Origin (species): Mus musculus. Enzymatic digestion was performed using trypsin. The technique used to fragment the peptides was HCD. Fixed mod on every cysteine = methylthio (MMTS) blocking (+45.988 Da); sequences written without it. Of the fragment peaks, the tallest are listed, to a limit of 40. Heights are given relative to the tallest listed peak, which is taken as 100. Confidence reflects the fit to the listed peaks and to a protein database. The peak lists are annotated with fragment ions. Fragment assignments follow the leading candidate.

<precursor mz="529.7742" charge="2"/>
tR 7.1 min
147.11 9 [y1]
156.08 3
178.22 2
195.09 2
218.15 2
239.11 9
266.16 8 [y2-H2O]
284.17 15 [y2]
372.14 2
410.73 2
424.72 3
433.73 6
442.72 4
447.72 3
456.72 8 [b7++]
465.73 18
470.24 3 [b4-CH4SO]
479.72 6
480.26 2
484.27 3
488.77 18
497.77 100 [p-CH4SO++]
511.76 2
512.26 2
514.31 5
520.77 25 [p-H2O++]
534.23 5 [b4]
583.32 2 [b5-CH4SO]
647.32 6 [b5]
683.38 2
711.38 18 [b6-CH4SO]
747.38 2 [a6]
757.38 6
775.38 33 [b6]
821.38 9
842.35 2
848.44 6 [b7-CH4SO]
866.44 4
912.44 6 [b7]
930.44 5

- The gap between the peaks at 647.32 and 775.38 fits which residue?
  That is a gap of 128.06, so it matches glutamine (Q) (residue mass 128.06).

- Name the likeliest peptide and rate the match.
  1. RM[Oxidation]TEIQHK: very strong

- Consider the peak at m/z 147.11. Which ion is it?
  It is y1 at m/z 147.11: the last residue (K), charge 1+.

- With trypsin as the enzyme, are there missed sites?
  The number of missed sites is 1: after R1.